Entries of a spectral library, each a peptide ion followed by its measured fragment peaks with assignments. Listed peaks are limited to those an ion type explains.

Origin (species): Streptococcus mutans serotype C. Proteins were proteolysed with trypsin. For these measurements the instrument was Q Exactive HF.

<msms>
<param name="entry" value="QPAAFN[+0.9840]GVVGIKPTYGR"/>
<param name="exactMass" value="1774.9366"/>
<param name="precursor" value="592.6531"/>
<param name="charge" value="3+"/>
<x>1037.533 990.568 924.453 891.504 834.480 768.368 721.399 704.880 669.298 631.346 612.281 586.976 573.836 495.789 351.167 320.125 280.130 272.124 265.119 247.107 209.091 208.107 175.119 136.076</x>
<int>17 62 38 100 15 35 53 28 28 25 15 17 28 20 24 15 15 17 17 19 19 17 26 37</int>
<ion>"b11-H2O+" "y9+" "b10-H2O+" "y8+" "y7+" "b8-H2O+" "y6+" "y13++" "b7-H2O+" "y12++" "b6-H2O+" "parent-NH3+++" "y11++" "y9++" "b4-NH3+" "internal FN[+0.9840]G" "b3-NH3+" "internal N[+0.9840]GV" "internal TY" "internal TY-H2O" "b2-NH3+" "b2-H2O+" "y1+" "immonium Y"</ion>
</msms>
Probability: 98%